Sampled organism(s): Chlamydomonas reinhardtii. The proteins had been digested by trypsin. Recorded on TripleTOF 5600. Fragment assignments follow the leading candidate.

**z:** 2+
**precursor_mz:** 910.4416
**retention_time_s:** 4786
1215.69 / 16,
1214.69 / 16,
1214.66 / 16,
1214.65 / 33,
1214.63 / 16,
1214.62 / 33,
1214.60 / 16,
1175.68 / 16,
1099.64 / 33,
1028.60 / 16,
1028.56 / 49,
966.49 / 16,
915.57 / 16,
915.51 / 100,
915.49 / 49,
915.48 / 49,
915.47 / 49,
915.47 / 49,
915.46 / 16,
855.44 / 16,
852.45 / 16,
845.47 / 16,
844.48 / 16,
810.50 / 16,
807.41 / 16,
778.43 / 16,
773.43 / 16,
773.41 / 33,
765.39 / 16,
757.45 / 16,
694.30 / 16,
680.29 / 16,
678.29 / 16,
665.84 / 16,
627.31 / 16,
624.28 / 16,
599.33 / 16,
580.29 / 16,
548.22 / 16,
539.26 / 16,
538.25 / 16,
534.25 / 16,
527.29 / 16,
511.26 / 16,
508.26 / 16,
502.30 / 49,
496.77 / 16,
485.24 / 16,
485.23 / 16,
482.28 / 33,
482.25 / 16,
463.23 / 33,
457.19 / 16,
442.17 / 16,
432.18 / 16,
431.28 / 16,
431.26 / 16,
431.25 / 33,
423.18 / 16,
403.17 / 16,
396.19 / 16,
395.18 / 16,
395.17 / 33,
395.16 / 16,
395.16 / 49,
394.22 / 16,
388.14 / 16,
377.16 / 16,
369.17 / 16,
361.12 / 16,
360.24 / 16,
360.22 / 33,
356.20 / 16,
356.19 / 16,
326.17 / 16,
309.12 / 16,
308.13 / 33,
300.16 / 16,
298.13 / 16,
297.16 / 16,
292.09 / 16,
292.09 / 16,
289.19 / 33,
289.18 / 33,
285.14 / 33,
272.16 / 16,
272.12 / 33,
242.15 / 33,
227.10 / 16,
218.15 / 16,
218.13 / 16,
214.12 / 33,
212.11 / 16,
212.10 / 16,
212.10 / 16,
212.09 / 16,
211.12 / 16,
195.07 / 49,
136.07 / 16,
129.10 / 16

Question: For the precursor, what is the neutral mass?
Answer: It is 1818.869 Da, since (m/z − 1.00728) × 2 gives that value.

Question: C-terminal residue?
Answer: K = lysine.

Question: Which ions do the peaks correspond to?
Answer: b2 = 212.10, y2 = 218.15, y3-NH3 = 272.16, y3 = 289.18, b3-H2O = 308.13, b3-NH3 = 309.12, y4 = 360.22, b4-H3PO4 = 395.17, y5 = 431.26, y6 = 502.30, b5-H3PO4 = 508.26, b7-H3PO4 = 694.30, y9 = 773.41, b8-H3PO4 = 807.41, y11 = 915.49, y12 = 1028.56, y14 = 1214.63

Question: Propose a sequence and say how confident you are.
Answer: NPNS(ph)IDAIAAAEAAAAAAK (near certain)

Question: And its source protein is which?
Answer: Uncharacterized protein (CHLRE_17g721450v5, A0A2K3CQA5), residues 543 to 561.

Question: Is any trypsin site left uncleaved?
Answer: The peptide contains none.